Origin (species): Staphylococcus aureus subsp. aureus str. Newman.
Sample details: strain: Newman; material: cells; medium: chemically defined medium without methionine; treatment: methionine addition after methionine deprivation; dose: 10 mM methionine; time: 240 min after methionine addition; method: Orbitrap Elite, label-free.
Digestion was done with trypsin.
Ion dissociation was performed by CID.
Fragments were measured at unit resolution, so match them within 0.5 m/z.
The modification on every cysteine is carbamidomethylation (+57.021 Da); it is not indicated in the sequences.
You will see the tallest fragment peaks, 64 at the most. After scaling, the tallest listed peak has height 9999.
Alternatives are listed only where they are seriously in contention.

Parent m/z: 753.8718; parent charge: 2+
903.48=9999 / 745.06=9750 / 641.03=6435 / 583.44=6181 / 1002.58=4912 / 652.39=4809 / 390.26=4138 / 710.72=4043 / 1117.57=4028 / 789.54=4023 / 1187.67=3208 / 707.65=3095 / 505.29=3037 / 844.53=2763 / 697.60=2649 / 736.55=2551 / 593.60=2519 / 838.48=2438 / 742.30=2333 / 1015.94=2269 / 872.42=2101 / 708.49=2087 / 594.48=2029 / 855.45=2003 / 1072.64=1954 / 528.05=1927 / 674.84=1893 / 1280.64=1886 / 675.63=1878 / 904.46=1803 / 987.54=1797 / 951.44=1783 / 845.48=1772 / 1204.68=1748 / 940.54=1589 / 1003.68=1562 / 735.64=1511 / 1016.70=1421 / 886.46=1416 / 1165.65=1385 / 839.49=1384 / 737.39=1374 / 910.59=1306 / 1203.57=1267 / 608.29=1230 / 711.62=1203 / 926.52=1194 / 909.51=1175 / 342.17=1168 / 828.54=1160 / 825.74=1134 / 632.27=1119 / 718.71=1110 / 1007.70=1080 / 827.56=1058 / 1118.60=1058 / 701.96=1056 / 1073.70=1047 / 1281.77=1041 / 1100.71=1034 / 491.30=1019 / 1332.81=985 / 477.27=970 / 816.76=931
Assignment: ILDYVNHFDSQR
Estimated confidence: 99%
Could also be: none
Modifications: none | Elemental formula: C67H99N19O21 | Theoretical neutral mass: 1505.7263 Da | Matched intensity: 55% | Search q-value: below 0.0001 | Source protein: Glycosyl transferase, group 1 family protein (NWMN_0527, A0A0H3KB58) | Taxon: Staphylococcus aureus | Order not shown by the fragments: F8-D9
Fragment matches: b3 342.17; y3 390.26; a4 477.27; y4 or b4 505.29; y9(2+) 583.44; y10(2+) 641.03; y5 652.39; y11(2+) 697.60; precursor-H2O(2+) 745.06; y6 789.54; b7-NH3 838.48; b7-NH3 M+1 839.49; b7 855.45; y7-NH3 886.46; y7 903.48; y7 M+1 904.46; y8 1002.58; y8 M+1 1003.68; b9 1117.57; b9 M+1 1118.60; y9 1165.65; b10 1204.68; y10 1280.64; y10 M+1 1281.77; b11 1332.81